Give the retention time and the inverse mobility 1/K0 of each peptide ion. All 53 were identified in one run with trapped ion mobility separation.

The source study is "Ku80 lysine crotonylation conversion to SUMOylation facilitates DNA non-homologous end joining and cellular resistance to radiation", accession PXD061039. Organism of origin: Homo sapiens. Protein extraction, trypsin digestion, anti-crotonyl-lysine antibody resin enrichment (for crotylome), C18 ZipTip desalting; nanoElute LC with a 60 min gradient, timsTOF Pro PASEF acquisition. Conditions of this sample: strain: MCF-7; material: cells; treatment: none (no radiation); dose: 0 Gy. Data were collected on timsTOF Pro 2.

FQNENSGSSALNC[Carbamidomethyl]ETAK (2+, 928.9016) RT 10.1 min; 1/K0 = 1.102
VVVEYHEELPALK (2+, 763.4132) RT 35.7 min; 1/K0 = 1.094
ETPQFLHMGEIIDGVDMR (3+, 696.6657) RT 66.3 min; 1/K0 = 0.931
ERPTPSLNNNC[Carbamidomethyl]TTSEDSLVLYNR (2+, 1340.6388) RT 34.6 min; 1/K0 = 1.336
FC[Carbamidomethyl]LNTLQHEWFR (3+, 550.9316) RT 55.4 min; 1/K0 = 0.878
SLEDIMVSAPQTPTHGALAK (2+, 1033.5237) RT 43.5 min; 1/K0 = 1.249
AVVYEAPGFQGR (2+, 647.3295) RT 26.7 min; 1/K0 = 0.953
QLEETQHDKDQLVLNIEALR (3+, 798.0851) RT 46.4 min; 1/K0 = 1.003
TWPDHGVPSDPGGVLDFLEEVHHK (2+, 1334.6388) RT 66.0 min; 1/K0 = 1.350
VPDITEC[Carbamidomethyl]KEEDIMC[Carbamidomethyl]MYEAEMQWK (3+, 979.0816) RT 71.9 min; 1/K0 = 1.009
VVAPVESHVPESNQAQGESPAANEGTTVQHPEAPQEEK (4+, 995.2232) RT 23.1 min; 1/K0 = 0.977
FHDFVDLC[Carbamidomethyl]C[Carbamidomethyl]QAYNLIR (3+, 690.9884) RT 65.7 min; 1/K0 = 0.885
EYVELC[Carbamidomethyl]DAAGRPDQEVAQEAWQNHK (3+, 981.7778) RT 37.8 min; 1/K0 = 1.101
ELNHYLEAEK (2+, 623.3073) RT 11.9 min; 1/K0 = 0.956
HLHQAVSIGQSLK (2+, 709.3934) RT 9.5 min; 1/K0 = 1.046
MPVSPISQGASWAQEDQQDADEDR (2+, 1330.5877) RT 44.9 min; 1/K0 = 1.309
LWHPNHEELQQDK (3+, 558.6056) RT 9.5 min; 1/K0 = 0.826
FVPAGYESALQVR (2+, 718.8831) RT 40.7 min; 1/K0 = 1.031
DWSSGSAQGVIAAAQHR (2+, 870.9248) RT 32.1 min; 1/K0 = 1.152
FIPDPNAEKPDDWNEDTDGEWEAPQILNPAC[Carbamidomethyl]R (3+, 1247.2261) RT 66.0 min; 1/K0 = 1.110
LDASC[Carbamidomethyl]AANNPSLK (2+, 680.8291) RT 12.9 min; 1/K0 = 0.973
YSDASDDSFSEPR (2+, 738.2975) RT 13.6 min; 1/K0 = 1.002
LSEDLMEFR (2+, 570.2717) RT 41.7 min; 1/K0 = 0.902
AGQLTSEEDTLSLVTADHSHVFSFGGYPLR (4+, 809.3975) RT 69.8 min; 1/K0 = 0.994
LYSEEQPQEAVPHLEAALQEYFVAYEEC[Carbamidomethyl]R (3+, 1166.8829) RT 81.9 min; 1/K0 = 1.128
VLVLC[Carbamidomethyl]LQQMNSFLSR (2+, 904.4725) RT 77.7 min; 1/K0 = 1.143
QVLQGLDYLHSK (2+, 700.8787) RT 32.2 min; 1/K0 = 1.048
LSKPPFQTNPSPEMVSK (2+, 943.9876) RT 26.4 min; 1/K0 = 1.157
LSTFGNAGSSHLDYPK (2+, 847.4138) RT 24.5 min; 1/K0 = 1.137
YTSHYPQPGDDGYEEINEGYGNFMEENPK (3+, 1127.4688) RT 47.8 min; 1/K0 = 1.070
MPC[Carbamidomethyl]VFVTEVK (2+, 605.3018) RT 40.5 min; 1/K0 = 0.910
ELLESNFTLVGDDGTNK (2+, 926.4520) RT 54.1 min; 1/K0 = 1.140
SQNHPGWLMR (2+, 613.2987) RT 13.7 min; 1/K0 = 0.933
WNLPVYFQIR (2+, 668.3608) RT 74.3 min; 1/K0 = 0.967
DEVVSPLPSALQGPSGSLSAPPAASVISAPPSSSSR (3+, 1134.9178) RT 72.9 min; 1/K0 = 1.091
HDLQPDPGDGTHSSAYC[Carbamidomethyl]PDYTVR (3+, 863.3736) RT 22.2 min; 1/K0 = 0.949
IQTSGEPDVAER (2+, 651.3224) RT 9.8 min; 1/K0 = 0.930
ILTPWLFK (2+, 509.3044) RT 64.3 min; 1/K0 = 0.857
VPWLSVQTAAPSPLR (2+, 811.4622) RT 58.6 min; 1/K0 = 1.101
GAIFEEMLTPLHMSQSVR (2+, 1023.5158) RT 68.8 min; 1/K0 = 1.225
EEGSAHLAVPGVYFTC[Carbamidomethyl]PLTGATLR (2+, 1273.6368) RT 66.4 min; 1/K0 = 1.318
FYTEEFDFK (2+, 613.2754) RT 45.2 min; 1/K0 = 0.934
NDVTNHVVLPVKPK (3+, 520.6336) RT 18.2 min; 1/K0 = 0.840
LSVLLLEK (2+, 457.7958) RT 45.7 min; 1/K0 = 0.820
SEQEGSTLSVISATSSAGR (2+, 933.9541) RT 31.1 min; 1/K0 = 1.106
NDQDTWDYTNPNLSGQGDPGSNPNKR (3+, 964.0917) RT 28.0 min; 1/K0 = 0.981
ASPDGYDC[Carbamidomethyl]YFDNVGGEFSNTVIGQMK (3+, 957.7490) RT 75.3 min; 1/K0 = 1.068
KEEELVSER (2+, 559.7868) RT 4.5 min; 1/K0 = 0.881
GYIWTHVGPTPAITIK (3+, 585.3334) RT 50.6 min; 1/K0 = 0.883
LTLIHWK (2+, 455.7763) RT 29.0 min; 1/K0 = 0.837
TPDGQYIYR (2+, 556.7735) RT 13.9 min; 1/K0 = 0.886
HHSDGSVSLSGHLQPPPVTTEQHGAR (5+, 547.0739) RT 16.0 min; 1/K0 = 0.916
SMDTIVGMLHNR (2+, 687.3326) RT 39.3 min; 1/K0 = 1.031